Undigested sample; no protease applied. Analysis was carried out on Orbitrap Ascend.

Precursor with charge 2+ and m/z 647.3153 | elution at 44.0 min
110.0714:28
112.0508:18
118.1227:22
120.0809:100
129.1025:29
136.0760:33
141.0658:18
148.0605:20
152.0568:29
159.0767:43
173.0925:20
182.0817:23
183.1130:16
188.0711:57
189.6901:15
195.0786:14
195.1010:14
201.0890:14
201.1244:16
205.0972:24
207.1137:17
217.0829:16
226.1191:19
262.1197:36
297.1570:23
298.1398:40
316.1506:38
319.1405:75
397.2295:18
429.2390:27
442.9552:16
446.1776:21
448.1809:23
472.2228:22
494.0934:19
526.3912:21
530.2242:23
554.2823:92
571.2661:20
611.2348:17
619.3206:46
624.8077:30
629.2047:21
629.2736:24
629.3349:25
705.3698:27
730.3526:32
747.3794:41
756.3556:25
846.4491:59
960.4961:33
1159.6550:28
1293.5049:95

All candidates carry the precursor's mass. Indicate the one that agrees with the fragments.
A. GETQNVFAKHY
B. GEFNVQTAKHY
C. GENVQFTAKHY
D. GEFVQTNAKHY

Final answer: B, GEFNVQTAKHY.

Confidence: 0.99
Ion assignments: imm. H = 110.0714, imm. F = 120.0809, imm. Y = 136.0760, a2 = 159.0767, y1 = 182.0817, y2 = 319.1405, b4 = 448.1809, b5-17 = 530.2242, y9^2+ = 554.2823, y5 = 619.3206, y6-17 = 730.3526, y6 = 747.3794, y7 = 846.4491, y8 = 960.4961